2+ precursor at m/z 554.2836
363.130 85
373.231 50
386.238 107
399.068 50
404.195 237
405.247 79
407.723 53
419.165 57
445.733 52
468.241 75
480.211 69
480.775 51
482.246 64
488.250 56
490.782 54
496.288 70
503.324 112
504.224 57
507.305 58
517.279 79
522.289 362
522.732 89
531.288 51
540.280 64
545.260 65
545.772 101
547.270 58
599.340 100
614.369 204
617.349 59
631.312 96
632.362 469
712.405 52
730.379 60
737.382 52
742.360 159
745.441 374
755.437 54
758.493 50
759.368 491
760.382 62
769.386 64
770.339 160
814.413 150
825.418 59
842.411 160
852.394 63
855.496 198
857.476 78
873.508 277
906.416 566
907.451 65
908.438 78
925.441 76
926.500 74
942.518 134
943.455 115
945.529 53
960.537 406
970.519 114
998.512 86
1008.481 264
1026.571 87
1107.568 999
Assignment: M[Oxidation]SQLEVKEK
Match confidence: firm, 99%
Elemental formula: C46H82N12O17S | Calculated mass: 1106.5642 Da | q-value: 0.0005 | Protein: Desmoplakin (DSP, P15924) | Residues: 316-324 | Organism: Homo sapiens | Neutral mass: 1106.553 Da | Order not shown by the fragments: V6-K9
Ion assignments: {"p": 1107.57, "y5": 632.36, "y8": 960.54, "y6": 745.44, "p-CH4SO++": 522.29, "y7": 873.51, "y7-H2O": 855.50, "b7-H2O": 814.41, "y8-H2O": 942.52, "b8-H2O": 943.46, "y4": 503.32, "y3-H2O": 386.24, "p-NH3++": 545.77, "b3": 363.13, "y8++": 480.78, "y6++": 373.23}

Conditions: Sample from Homo sapiens. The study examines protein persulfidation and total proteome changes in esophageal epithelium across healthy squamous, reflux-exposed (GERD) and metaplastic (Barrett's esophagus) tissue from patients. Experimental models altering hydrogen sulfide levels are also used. Cleaved with trypsin. For these measurements the instrument was timsTOF Pro 2.